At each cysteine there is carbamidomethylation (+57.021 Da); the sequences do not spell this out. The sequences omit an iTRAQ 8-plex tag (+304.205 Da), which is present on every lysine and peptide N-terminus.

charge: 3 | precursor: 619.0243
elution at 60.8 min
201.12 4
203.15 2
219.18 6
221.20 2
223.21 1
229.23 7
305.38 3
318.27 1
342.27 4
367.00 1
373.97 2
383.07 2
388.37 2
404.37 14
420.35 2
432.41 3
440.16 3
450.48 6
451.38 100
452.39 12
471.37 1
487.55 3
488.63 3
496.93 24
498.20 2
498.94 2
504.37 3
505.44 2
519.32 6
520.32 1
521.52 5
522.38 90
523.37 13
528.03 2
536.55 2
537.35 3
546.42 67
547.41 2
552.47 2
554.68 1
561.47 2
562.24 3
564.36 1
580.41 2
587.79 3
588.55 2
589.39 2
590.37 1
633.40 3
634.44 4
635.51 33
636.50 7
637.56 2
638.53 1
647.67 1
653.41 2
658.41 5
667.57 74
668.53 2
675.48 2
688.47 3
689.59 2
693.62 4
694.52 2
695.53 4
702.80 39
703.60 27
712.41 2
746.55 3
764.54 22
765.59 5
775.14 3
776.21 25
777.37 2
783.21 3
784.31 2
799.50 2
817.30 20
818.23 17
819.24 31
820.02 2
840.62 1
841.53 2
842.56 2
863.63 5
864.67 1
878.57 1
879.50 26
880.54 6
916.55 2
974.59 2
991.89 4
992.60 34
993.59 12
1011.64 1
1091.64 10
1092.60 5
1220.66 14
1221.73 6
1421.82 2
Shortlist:
- VDSSGEIVELAK (prob. 0.99)
Mods: only the fixed ones | Formula: C67[13C]14H139N19[15N]2O27 | Calculated mass: 1854.0560 Da | Matched intensity: 70% | Bonds covered: 8 of 11 | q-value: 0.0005 | Source protein: MYG1 exonuclease (Myg1, Q641W2) | Measured neutral mass: 1854.051 Da | Order taken from the database: S3-E6
Peaks accounted for:
mz,ion
404.37,b1
432.41,y5++
451.38,y1
452.39,y1 isotope
496.93,b7++
504.37,y2-H2O
519.32,b2
520.32,b2 isotope
522.38,y2
523.37,y2 isotope
537.35,b8-H2O++
546.42,b8++
635.51,y3
636.50,y3 isotope
658.41,b10-H2O++
667.57,b10++
702.80,b11++
746.55,y4-H2O
764.54,y4
765.59,y4 isotope
863.63,y5
864.67,y5 isotope
879.50,b6
880.54,b6 isotope
992.60,b7
993.59,b7 isotope
1091.64,b8
1092.60,b8 isotope
1220.66,b9
1221.73,b9 isotope

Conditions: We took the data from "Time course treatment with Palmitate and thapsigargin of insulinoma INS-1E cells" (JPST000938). Sampled organism(s): Rattus rattus. The sample: material: INS-1E insulinoma cells; strain: INS-1E. Enzyme used for proteolysis: trypsin. Data were collected with CID fragmentation on LTQ Orbitrap Velos. Fragment masses are of low resolution, good to about 0.5 m/z.